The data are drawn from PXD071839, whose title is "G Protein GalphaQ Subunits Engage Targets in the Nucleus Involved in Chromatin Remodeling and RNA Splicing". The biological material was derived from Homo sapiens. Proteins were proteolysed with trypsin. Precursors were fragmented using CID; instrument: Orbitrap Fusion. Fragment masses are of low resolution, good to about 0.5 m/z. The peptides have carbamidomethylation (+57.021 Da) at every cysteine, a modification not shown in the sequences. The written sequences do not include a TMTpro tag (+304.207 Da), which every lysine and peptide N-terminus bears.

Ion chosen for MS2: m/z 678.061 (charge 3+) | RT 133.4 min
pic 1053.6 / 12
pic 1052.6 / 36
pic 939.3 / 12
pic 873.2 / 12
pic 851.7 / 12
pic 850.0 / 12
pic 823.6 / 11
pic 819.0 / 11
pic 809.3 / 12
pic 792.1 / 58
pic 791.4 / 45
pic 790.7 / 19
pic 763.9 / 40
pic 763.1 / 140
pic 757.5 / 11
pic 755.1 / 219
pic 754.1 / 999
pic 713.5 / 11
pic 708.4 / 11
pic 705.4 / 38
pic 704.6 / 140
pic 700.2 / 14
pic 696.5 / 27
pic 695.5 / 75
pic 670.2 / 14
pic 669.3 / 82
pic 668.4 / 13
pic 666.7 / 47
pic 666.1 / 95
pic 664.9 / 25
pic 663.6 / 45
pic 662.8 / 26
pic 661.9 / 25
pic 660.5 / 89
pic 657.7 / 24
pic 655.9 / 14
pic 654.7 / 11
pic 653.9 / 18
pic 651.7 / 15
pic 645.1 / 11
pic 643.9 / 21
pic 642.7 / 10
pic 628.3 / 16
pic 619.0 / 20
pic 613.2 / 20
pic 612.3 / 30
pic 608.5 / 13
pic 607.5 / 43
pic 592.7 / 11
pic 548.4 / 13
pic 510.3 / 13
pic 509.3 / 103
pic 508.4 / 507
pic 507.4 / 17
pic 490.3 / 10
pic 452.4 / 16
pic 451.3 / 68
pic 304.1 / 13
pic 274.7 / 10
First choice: LQLCYQLTTVGK
Match confidence: 99%
Other contenders: none
Explained intensity: 58%
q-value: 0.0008
Taxon: Homo sapiens
Observed mass: 2031.161 Da
Peak assignments: 451.3 -> y(1), 452.4 -> y(1) 13C, 508.4 -> y(2), 509.3 -> y(2) 13C, 612.3 -> b(7)^2, 662.8 -> b(8)^2, 704.6 -> b(9)-H2O^2, 754.1 -> b(10)-H2O^2, 763.1 -> b(10)^2